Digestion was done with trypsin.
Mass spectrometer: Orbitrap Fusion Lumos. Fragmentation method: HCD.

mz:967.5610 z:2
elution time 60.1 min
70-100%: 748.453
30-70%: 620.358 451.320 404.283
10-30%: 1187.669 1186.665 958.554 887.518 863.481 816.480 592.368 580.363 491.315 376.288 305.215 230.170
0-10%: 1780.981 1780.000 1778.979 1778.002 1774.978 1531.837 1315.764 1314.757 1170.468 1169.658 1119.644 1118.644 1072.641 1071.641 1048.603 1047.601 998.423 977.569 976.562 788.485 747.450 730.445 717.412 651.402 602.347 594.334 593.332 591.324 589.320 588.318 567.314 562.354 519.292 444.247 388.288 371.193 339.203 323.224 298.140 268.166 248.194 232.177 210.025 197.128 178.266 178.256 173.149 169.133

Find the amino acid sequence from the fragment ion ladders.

The precursor ion at m/z 967.5610 carries charge 2+, so its neutral mass is 1933.107 Da.

From a start of water plus a proton (19.018), the y ions read from the C-terminal end:
y1 451.320: +432.302 = K(+304.21)
y2 580.363: +129.043 = E
y3 651.402: +71.039 = A
y4 748.453: +97.051 = P
y5 863.481: +115.028 = D
y6 976.562: +113.081 = L/I
y7 1047.601: +71.039 = A
y8 1118.644: +71.043 = A
y10 1314.757: +196.113 = a gap (could be P + V, in either order)
Going from the last y ion to the whole peptide (MH+): 619.36 = a gap that this step does not resolve

The b ions, taken from the N-terminus, build up from a proton (1.007):
b1 404.283: +403.276 = V with the terminal +304.21
b2 491.315: +87.032 = S
b3 620.358: +129.043 = E
b4 717.412: +97.054 = P
b5 816.480: +99.068 = V
b6 887.518: +71.038 = A
b7 958.554: +71.036 = A
b8 1071.641: +113.087 = L/I
b9 1186.665: +115.024 = D

matched_peptide = [TMTpro]-VSEPVAALDPAEK[TMTpro]; calculated_mass = 1933.102 Da. The masses do not tell L from I, so that choice is not read from the ladders.

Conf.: 99%
Ions assigned:
169.133: int. PV-CO
197.128: int. PV
268.166: int. PVA
298.140: int. PAE
305.215: tag ion
339.203: int. PVAA
371.193: int. AALD
376.288: a1
404.283: b1
451.320: y1
491.315: b2
562.354: y2-H2O
567.314: int. PVAALD
580.363: y2
592.368: a3
602.347: b3-H2O
620.358: b3
651.402: y3
717.412: b4
730.445: y4-H2O
748.453: y4
788.485: a5
816.480: b5
863.481: y5
887.518: b6
958.554: b7
976.562: y6
977.569: y6 isotope
1047.601: y7
1071.641: b8
1072.641: b8 isotope
1118.644: y8
1186.665: b9
1314.757: y10